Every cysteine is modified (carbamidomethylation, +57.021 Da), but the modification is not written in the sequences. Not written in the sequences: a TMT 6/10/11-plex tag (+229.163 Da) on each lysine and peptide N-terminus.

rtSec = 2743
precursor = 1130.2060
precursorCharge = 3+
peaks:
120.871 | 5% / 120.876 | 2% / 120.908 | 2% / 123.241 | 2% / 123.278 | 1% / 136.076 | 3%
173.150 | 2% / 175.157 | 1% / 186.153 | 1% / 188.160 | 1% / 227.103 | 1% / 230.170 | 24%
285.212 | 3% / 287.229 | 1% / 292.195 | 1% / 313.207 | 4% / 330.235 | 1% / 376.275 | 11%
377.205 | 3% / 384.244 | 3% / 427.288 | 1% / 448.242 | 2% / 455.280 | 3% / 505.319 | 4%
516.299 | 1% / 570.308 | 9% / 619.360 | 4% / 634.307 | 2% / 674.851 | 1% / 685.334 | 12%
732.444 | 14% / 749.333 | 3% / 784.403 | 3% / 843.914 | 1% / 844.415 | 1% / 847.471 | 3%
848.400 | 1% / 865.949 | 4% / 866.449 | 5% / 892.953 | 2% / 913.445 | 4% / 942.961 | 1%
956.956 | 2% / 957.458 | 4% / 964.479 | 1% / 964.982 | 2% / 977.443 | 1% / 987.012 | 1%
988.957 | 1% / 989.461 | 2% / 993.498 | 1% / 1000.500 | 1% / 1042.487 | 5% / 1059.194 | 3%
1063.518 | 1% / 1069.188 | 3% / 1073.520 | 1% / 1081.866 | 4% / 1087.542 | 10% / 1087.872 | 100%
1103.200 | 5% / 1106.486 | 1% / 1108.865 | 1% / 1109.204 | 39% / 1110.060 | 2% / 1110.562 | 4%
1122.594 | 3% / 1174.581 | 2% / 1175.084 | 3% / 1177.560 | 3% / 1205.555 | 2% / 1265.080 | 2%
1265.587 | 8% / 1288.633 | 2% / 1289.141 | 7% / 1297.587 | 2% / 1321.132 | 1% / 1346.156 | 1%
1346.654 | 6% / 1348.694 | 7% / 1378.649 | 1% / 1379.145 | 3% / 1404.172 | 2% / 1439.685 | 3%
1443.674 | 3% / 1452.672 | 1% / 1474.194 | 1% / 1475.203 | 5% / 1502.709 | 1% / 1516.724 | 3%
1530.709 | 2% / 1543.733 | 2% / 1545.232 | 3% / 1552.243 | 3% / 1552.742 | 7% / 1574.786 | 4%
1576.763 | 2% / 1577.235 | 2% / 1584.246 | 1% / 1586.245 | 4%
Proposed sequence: M[Oxidation]AADDVEEYM[Oxidation]IERPEPEFQDLNEK (prob. 99%)
Molecular formula: C140[13C]8H228N32[15N]2O52S2 | Explained intensity: 31% | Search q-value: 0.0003 | Taxon: Rattus norvegicus | Measured neutral mass: 3387.596 Da | Order not fixed by the main ion series: A3-D4, Y9-M10, I11-E12, P14-E15, P16-E17, F18-Q19
Peaks accounted for:
376.275,y1
505.319,y2
619.360,y3
732.444,y4
847.471,y5
1122.594,y7
1348.694,y9
674.851,y9++
1574.786,y11
865.949,y12++
987.012,y14++
377.205,b1
448.242,b2
634.307,b4
749.333,b5
848.400,b6
977.443,b7
1106.486,b8
384.244,b2-CH4SO
455.280,b3-CH4SO
570.308,b4-CH4SO
685.334,b5-CH4SO
784.403,b6-CH4SO
913.445,b7-CH4SO
1042.487,b8-CH4SO
1205.555,b9-CH4SO
1108.865,prec-CH4SO+++
136.076,imm. Y
230.170,whole tag
866.449,y12++ isotope

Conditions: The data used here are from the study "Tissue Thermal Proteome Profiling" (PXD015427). The sample was taken from Rattus norvegicus. Thermal proteome profiling is applied to tissues from animals dosed with the histone deacetylase inhibitor panobinostat, and to whole blood, to map proteome-wide thermal stability and organ-specific target and off-target engagement. Samples heated across a temperature range are multiplexed with TMT10 labels, so each run holds several temperature points. Proteins were proteolysed with trypsin. Precursors were fragmented using HCD; instrument: Q Exactive.